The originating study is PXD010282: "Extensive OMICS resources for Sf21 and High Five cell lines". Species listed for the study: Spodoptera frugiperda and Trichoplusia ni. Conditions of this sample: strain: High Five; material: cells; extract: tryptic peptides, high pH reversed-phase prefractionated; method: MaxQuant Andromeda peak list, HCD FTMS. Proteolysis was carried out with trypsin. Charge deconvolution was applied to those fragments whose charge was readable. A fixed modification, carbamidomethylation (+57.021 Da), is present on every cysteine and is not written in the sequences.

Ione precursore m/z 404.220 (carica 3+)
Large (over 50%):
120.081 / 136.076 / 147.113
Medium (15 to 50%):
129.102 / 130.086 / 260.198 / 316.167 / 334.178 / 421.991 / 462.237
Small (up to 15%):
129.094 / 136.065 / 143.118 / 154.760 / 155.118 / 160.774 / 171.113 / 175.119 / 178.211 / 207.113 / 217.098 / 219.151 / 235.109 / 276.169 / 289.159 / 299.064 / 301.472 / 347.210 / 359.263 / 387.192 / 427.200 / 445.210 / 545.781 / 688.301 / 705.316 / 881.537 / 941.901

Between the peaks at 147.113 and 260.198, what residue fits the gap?
gap=113.085; residue=leucine or isoleucine (L/I); residue mass=113.084

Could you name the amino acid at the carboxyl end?
K (lysine).

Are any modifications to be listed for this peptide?
No, nothing to report.

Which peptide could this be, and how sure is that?
KFADENFVLK
Match confidence: high

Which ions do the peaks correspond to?
F immonium at 120.081, y1-H2O at 129.102, y1-NH3 at 130.086, y1 at 147.113, y2 at 260.198, b2 at 276.169, b3 at 347.210, y3 at 359.263, b4-NH3 at 445.210, b4 at 462.237, b6-NH3 at 688.301, b6 at 705.316

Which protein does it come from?
Peptidyl-prolyl cis-trans isomerase (LOC113500627, A0A7E5WAQ5, Trichoplusia ni), residues 82 to 91.

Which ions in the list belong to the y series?
y1, y2 and y3.

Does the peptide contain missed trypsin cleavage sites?
Yes, 1: after K1.